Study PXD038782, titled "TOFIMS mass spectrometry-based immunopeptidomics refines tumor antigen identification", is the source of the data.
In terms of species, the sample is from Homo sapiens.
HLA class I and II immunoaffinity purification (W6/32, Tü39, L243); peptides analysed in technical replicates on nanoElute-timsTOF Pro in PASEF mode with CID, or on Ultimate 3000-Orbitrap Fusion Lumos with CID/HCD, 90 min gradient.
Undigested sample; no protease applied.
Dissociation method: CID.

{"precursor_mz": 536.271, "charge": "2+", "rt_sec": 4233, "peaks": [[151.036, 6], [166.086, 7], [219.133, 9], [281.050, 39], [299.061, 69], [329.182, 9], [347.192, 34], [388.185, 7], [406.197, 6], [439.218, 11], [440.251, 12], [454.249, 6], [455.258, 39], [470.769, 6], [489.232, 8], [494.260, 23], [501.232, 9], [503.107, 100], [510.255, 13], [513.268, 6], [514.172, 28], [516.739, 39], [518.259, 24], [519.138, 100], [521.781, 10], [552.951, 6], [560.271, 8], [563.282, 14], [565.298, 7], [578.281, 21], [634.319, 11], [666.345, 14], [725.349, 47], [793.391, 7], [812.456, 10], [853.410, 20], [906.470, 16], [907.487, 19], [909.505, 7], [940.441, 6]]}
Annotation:
ion	m/z
y2	219.13
y3	347.19
y4	494.26
y5	565.30
y6	666.35
b3	406.20
b5	578.28
b6	725.35
b7	853.41
b8	940.44
y3-H2O	329.18
b3-H2O	388.19
b4-H2O	489.23
b5-H2O	560.27
Sequence: EYITAFQSI
Reliability: 0.99
Alternatives: none close
Elemental formula: C50H74N10O16; Calculated mass: 1070.5284 Da; Bonds covered: 6 of 8; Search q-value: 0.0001; Measured neutral mass: 1070.527 Da; Residues whose order the peaks leave open: E1-I3